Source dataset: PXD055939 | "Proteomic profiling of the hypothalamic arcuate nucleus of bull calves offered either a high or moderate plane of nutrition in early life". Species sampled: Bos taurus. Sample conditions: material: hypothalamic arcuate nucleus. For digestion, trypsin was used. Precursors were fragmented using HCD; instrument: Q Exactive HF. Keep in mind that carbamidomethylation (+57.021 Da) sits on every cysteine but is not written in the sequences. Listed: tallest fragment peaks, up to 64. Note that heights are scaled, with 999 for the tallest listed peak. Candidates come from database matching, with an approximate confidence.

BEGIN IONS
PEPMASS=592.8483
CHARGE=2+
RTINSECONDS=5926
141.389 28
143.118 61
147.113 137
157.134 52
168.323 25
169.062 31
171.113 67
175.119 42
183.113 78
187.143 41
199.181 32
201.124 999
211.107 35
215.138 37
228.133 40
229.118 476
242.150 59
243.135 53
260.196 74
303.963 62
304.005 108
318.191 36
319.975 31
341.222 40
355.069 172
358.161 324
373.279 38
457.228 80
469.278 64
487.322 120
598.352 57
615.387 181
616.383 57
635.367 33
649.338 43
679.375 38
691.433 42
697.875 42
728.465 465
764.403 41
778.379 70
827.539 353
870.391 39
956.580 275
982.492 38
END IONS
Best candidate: DLEVLQNLLK [0.99]
PTMs: none
Molecular formula: C53H93N13O17
Calculated monoisotopic mass: 1183.6812 Da
Precursor error: +0.7 ppm
Cleavages seen: 8 of 9
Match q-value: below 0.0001
Taxon: Bos taurus
Order not shown by the fragments: D1-L2
Annotated peaks:
- 147.113: y1
- 201.124: a2
- 211.107: b2-18
- 215.138: LE-28 internal
- 228.133: NL internal
- 229.118: b2
- 242.150: LQ internal
- 243.135: LE internal
- 260.196: y2
- 358.161: b3
- 373.279: y3
- 457.228: b4
- 469.278: LQNL internal
- 487.322: y4
- 598.352: y5-17
- 615.387: y5
- 728.465: y6
- 827.539: y7
- 956.580: y8